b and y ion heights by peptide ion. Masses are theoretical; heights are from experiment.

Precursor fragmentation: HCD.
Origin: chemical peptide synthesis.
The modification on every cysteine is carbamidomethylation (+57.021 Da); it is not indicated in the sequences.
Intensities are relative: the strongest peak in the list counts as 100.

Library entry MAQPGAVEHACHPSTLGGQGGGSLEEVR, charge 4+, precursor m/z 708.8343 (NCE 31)
175.119 13 "y1"
203.085 25 "b2"
274.187 28 "y2"
331.143 35 "b3"
395.209 4 "y7^2+"
403.230 17 "y3"
532.273 57 "y4"
601.275 5 "b18^3+"
645.357 30 "y5"
732.389 18 "y6"
772.389 25 "y16^2+"
783.373 4 "y23^3+"
789.410 30 "y7"
834.731 55 "y25^3+"
840.919 4 "y17^2+"
844.388 5 "b16^2+"
846.432 32 "y8"
901.409 6 "b18^2+"
903.453 100 "y9"
965.438 5 "b19^2+"
1022.460 6 "b21^2+"
1031.512 5 "y10"
1088.533 15 "y11"
1145.555 31 "y12"
1543.771 5 "y16"

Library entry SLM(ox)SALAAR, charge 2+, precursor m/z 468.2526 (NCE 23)
175.119 4 "y1"
201.123 38 "b2"
215.642 1 "y4^2+"
246.156 7 "y2"
317.193 18 "y3"
348.159 12 "b3"
368.195 100 "y7^2+"
424.737 14 "y8^2+"
430.277 32 "y4"
435.191 4 "b4"
501.314 18 "y5"
506.228 6 "b5"
588.346 64 "y6"
619.312 3 "b6"
690.349 1 "b7"
735.382 65 "y7"
761.386 1 "b8"

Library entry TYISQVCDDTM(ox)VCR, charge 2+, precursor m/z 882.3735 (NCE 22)
175.119 13 "y1"
265.118 62 "b2"
335.150 39 "y2"
378.202 32 "b3"
434.218 19 "y3"
465.234 12 "b4"
581.253 5 "y4"
593.293 16 "b5"
650.260 11 "y10^2+"
682.301 14 "y5"
692.361 32 "b6"
693.776 31 "y11^2+"
750.318 34 "y12^2+"
797.328 11 "y6"
852.392 5 "b7"
912.355 22 "y7"
967.419 5 "b8"
1072.386 100 "y8"
1171.454 51 "y9"
1299.513 14 "y10"
1330.529 5 "b11"
1386.545 48 "y11"
1429.597 9 "b12"
1499.629 4 "y12"
1589.628 5 "b13"

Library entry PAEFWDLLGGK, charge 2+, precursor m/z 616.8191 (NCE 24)
147.113 6 "y1"
169.097 100 "b2"
204.134 11 "y2"
261.156 39 "y3"
298.140 77 "b3"
374.240 16 "y4"
445.208 32 "b4"
487.324 23 "y5"
602.351 28 "y6"
631.287 13 "b5"
746.314 10 "b6"
788.430 43 "y7"
859.398 4 "b7"
935.499 30 "y8"
972.483 3 "b8"
1064.541 26 "y9"
1135.578 9 "y10"

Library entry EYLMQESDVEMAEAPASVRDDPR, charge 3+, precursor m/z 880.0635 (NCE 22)
272.172 100 "y2"
293.113 35 "b2"
406.197 35 "b3"
506.762 11 "y9^2+"
542.281 14 "y10^2+"
642.321 12 "y12^2+"
772.362 20 "y14^2+"
794.339 9 "b6"
821.896 14 "y15^2+"
922.926 59 "y17^2+"
987.447 76 "y18^2+"
1051.476 66 "y19^2+"
1116.997 55 "y20^2+"
1173.539 20 "y21^2+"
1184.009 27 "b21^2+"
1255.070 8 "y22^2+"
1626.666 11 "b14"

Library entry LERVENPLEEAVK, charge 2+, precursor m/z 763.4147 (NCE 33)
147.113 70 "y1"
243.134 5 "b2"
246.181 46 "y2"
317.218 31 "y3"
371.198 11 "b6^2+"
399.235 11 "b3"
419.725 62 "b7^2+"
446.261 27 "y4"
476.267 32 "b8^2+"
498.303 2 "b4"
540.788 73 "b9^2+"
575.304 10 "y5"
605.309 63 "b10^2+"
627.346 28 "b5"
640.828 15 "b11^2+"
642.351 12 "y11^2+"
688.388 2 "y6"
706.873 2 "y12^2+"
741.389 100 "b6"
785.440 16 "y7"
838.442 6 "b7"
899.483 9 "y8"
951.526 46 "b8"
1028.526 5 "y9"
1080.568 53 "b9"
1127.594 7 "y10"
1209.611 54 "b10"
1280.648 72 "b11"
1379.717 34 "b12"

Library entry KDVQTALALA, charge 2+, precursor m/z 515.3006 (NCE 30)
203.139 43 "y2"
244.129 2 "b2"
274.176 3 "y3"
286.656 1 "b5^2+"
322.174 11 "b6^2+"
343.198 2 "b3"
378.716 19 "b7^2+"
387.260 1 "y4"
414.235 15 "b8^2+"
470.777 1 "b9^2+"
471.256 3 "b4"
559.345 1 "y6"
572.304 3 "b5"
643.341 26 "b6"
756.425 39 "b7"
827.462 100 "b8"
940.546 6 "b9"

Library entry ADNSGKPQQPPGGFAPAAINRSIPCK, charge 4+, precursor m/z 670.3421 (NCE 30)
147.113 3 "y1"
187.071 9 "b2"
301.114 3 "b3"
307.143 2 "y2"
388.146 4 "b4"
399.691 2 "b8^2+"
404.196 30 "y3"
409.561 2 "y11^3+"
445.168 2 "b5"
463.720 5 "b9^2+"
494.274 1 "y8^2+"
512.246 2 "b10^2+"
517.280 1 "y4"
529.792 1 "y9^2+"
552.628 16 "y16^3+"
560.773 1 "b11^2+"
565.311 1 "y10^2+"
573.263 2 "b6"
584.979 100 "y17^3+"
604.312 1 "y5"
613.837 17 "y11^2+"
649.356 5 "y12^2+"
670.351 7 "y19^3+"
702.702 3 "y20^3+"
722.890 2 "y13^2+"
745.400 1 "y21^3+"
751.401 3 "y14^2+"
759.057 1 "b23^3+"
764.407 4 "y22^3+"
779.912 10 "y15^2+"
793.418 3 "y23^3+"
798.374 6 "b8"
828.438 40 "y16^2+"
831.432 5 "y24^3+"
869.775 1 "y25^3+"
874.456 3 "y7"
876.964 54 "y17^2+"
926.433 23 "b9"
987.540 2 "y8"
1053.549 3 "y20^2+"
1058.578 2 "y9"
1129.615 1 "y10"
1226.667 12 "y11"
1297.704 2 "y12"

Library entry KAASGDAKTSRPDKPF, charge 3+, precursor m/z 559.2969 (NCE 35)
166.086 1 "y1"
200.139 15 "b2"
263.139 100 "y2"
271.176 6 "b3"
358.208 2 "b4"
365.198 1 "b8^2+"
391.234 14 "y3"
415.230 1 "b5"
415.722 1 "b9^2+"
423.727 1 "y7^2+"
474.251 3 "y8^2+"
506.261 1 "y4"
530.257 17 "b6"
537.289 4 "b11^2+"
538.298 6 "y9^2+"
573.817 35 "y10^2+"
601.294 5 "b7"
603.314 4 "y5"
631.330 4 "y11^2+"
643.328 24 "b13^2+"
659.841 10 "y12^2+"
703.357 26 "y13^2+"
707.376 42 "b14^2+"
729.389 1 "b8"
738.876 62 "y14^2+"
755.902 1 "b15^2+"
759.415 1 "y6"
774.394 72 "y15^2+"
830.437 1 "b9"
846.447 4 "y7"
947.495 11 "y8"
1073.570 1 "b11"
1075.589 2 "y9"
1146.627 1 "y10"
1285.650 1 "b13"

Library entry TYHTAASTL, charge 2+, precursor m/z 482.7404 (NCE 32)
132.102 100 "y1"
233.150 53 "y2"
265.118 7 "b2"
287.635 2 "b5^2+"
320.182 2 "y3"
402.177 59 "b3"
503.225 41 "b4"
574.262 36 "b5"
645.299 65 "b6"
732.331 21 "b7"
833.379 5 "b8"

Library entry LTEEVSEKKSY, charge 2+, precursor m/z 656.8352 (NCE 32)
182.081 21 "y1"
215.139 63 "b2"
269.113 38 "y2"
344.182 13 "b3"
371.193 4 "y6^2+"
397.208 41 "y3"
420.727 4 "y7^2+"
473.224 30 "b4"
485.248 10 "y8^2+"
522.782 6 "b9^2+"
525.303 50 "y4"
549.769 53 "y9^2+"
566.298 16 "b10^2+"
600.293 97 "y10^2+"
654.346 17 "y5"
741.378 100 "y6"
840.446 56 "y7"
916.462 4 "b8"
969.489 52 "y8"
1044.557 12 "b9"
1098.531 54 "y9"
1199.579 16 "y10"

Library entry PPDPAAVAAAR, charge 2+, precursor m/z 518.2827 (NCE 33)
175.119 36 "y1"
195.113 7 "b2"
310.140 39 "b3"
317.193 3 "y3"
363.716 63 "y8^2+"
388.230 12 "y4"
421.230 5 "y9^2+"
469.756 28 "y10^2+"
487.299 16 "y5"
558.336 21 "y6"
629.373 12 "y7"
648.335 4 "b7"
719.372 5 "b8"
726.426 100 "y8"
841.453 25 "y9"
938.505 38 "y10"